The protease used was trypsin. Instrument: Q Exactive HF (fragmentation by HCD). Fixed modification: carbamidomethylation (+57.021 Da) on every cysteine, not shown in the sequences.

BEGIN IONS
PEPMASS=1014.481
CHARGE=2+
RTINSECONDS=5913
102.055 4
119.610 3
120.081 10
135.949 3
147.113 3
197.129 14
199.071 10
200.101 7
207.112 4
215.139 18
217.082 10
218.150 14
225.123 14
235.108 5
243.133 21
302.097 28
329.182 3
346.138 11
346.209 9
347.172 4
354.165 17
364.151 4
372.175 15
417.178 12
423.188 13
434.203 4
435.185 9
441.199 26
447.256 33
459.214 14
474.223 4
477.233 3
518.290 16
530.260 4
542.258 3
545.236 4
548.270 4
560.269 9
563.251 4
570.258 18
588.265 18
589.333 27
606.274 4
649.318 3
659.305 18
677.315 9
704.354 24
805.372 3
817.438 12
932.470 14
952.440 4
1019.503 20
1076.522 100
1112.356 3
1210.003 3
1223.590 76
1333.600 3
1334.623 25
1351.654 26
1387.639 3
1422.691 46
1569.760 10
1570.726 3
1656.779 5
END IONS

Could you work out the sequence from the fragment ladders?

The 2+ precursor at m/z 1014.481 corresponds to a neutral mass of 2026.947 Da.

The y series is read from the C-terminus and starts from water plus a proton (19.018):
y1 147.113: +128.095 = K
y2 218.150: +71.037 = A
y3 346.209: +128.059 = Q
y4 447.256: +101.047 = T
y5 518.290: +71.034 = A
y6 589.333: +71.043 = A
y7 704.354: +115.021 = D
y8 817.438: +113.084 = L/I
y9 932.470: +115.032 = D
y10 1019.503: +87.033 = S
y11 1076.522: +57.019 = G
y12 1223.590: +147.068 = F
y13 1351.654: +128.064 = Q
y14 1422.691: +71.037 = A
y15 1569.760: +147.069 = F
y16 1656.779: +87.019 = S
Step from the final y ion to the whole peptide (MH+): 371.18 = a stretch that the mass alone does not identify

For the b series, read from the N-terminus and start from a proton (1.007):
b2 243.133: +242.126 = a gap that may be E + L/I, or K + N (this step gives no order)
b3 372.175: +129.042 = E
b4 459.214: +87.039 = S
b5 606.274: +147.060 = F
b6 677.315: +71.041 = A
b7 805.372: +128.057 = Q
b8 952.440: +147.068 = F

Combined: [242.126]ESFAQFGSDLDAATQAK. These steps give only the mass of each gap. L stands for leucine or isoleucine, which have the same mass.

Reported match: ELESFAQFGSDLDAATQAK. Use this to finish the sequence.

- EL: calculated 242.127, observed 242.126
The whole peptide comes to 2026.948 Da, against 2026.947 measured.

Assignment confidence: 0.99
Annotation: 102.055 = a1, 120.081 = Imm-F, 147.113 = y1, 199.071 = int(ES-H2O), 200.101 = int(AQ), 207.112 = int(SF-CO), 215.139 = a2, 217.082 = int(ES), 218.150 = y2, 225.123 = b2-H2O, 235.108 = int(SF), 243.133 = b2, 329.182 = y3-NH3, 346.138 = int(ESF-H2O), 346.209 = y3, 347.172 = int(FAQ), 354.165 = b3-H2O, 364.151 = int(ESF), 372.175 = b3, 434.203 = int(SFAQ), 435.185 = int(ESFA), 441.199 = b4-H2O, 447.256 = y4, 459.214 = b4, 477.233 = int(LESF), 518.290 = y5, 530.260 = y11-NH3++, 588.265 = b5-H2O, 589.333 = y6, 606.274 = b5, 649.318 = a6, 659.305 = b6-H2O, 677.315 = b6, 704.354 = y7, 805.372 = b7, 817.438 = y8, 932.470 = y9, 952.440 = b8, 1019.503 = y10, 1076.522 = y11, 1223.590 = y12, 1334.623 = y13-NH3, 1351.654 = y13, 1422.691 = y14, 1569.760 = y15, 1656.779 = y16